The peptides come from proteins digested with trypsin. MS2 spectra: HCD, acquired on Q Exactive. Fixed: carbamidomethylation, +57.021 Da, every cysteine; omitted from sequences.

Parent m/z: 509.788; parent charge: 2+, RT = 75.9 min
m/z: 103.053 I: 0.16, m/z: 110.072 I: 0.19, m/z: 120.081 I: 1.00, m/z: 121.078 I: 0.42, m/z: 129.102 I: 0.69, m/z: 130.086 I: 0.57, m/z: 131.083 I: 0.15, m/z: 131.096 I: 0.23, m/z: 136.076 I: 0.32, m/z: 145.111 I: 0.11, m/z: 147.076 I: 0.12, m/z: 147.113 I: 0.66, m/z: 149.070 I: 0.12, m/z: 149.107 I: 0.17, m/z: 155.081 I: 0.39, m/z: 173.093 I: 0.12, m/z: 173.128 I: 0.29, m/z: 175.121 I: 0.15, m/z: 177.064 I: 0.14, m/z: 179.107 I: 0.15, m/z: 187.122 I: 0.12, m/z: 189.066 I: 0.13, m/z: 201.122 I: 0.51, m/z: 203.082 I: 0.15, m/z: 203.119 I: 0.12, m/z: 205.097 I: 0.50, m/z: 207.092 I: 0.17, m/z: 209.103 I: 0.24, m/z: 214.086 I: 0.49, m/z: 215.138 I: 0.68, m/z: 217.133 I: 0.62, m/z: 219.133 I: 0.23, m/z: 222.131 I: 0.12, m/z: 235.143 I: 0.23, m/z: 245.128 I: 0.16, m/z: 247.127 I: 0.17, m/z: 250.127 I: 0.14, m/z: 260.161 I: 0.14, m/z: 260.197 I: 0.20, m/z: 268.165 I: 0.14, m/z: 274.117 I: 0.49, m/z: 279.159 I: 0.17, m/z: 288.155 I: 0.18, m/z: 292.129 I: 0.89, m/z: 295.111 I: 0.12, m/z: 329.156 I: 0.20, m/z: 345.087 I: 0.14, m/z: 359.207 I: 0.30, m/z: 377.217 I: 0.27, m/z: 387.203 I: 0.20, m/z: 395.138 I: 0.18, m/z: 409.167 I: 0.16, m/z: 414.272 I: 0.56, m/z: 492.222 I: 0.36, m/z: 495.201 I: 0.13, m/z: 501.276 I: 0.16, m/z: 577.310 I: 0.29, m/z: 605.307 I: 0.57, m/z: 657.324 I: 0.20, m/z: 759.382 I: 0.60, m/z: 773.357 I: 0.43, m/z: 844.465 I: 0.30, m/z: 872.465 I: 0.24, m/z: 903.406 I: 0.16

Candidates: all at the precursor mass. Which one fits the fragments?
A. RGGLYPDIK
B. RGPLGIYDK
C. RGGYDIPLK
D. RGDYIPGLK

D, peptide RGDYIPGLK.

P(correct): 98%
Peak labels: y1-H2O (129.102) | y1-NH3 (130.086) | imm Y (136.076) | y1 (147.113) | y2 (260.197) | int IPG (268.165) | b3 (329.156) | y4 (414.272) | b4 (492.222) | prec-NH3++ (501.276) | a5 (577.310) | b5 (605.307) | b7 (759.382) | y8-H2O (844.465) | b8 (872.465)